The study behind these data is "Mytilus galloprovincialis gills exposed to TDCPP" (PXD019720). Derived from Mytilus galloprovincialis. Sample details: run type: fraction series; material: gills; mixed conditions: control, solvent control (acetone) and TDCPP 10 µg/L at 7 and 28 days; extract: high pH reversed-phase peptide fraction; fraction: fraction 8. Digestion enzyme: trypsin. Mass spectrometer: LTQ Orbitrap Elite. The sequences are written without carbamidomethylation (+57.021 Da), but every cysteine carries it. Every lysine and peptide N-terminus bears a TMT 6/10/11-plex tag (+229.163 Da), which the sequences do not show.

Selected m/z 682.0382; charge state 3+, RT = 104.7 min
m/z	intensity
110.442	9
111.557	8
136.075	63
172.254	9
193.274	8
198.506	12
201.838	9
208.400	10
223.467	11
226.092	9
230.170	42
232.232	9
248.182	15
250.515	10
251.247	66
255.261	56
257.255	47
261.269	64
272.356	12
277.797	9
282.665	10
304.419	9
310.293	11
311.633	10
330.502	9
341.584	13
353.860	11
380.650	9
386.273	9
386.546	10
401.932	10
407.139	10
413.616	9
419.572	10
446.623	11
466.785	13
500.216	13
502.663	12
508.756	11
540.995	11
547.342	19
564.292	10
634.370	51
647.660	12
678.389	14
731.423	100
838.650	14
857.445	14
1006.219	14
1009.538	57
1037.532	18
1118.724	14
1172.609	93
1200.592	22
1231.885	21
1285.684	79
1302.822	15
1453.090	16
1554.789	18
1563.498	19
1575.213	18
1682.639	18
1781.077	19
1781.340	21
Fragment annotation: y3 +GNK 547.342 | y4 +S 634.370 | y5 +P 731.423 | b1 +R 386.273 | b7 1037.532 | b8 +Y 1200.592 | b12 1554.789 | b6-NH3 857.445 | a7 1009.538 | a8 1172.609 | imm. Y 136.075 | cleaved tag 230.170
Candidate sequences: {"RWTGSGYYLPSGNK": "near certain"}
Calculated monoisotopic mass: 2043.0944 Da | Cleavages seen: 7 of 13 | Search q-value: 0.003 | From protein: Uncharacterized protein (MGAL_10B034925, A0A8B6FB62) | Location: 121-134 | Protein's organism: Mytilus galloprovincialis | Observed mass: 2043.093 Da | Residues whose order the peaks leave open: W2-Y7, N13-K14